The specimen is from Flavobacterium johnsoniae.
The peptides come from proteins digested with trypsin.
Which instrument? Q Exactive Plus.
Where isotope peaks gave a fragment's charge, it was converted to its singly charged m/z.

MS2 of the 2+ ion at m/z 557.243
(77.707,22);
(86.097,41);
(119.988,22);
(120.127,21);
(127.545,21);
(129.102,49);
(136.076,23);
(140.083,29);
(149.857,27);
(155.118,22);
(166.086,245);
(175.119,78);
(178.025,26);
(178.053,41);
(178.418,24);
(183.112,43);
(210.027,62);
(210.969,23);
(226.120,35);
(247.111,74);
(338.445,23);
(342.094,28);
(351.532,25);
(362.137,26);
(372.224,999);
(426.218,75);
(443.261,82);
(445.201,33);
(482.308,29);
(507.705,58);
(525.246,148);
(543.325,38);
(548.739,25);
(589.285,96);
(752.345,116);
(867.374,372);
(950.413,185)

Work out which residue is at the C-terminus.
R, that is, arginine.

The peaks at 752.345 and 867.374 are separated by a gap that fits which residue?
For a gap of 115.029, the match is aspartate (D), with residue mass 115.027.

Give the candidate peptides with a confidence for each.
1. VM[+15.9949]DYYNHR: confident, 99%

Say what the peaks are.
Imm-Y 136.076 | y1 175.119 | b2-CH4SO 183.112 | b2 247.111 | b3 362.137 | y3 426.218 | y7++ 507.705 | prec-CH4SO++ 525.246 | y4 589.285 | y5 752.345 | y6 867.374 | y7-CH4SO 950.413

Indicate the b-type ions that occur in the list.
b2 and b3.

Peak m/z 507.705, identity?
The ion y7++ accounts for m/z 507.705: the last 7 residues (MDYYNHR), charge 2+.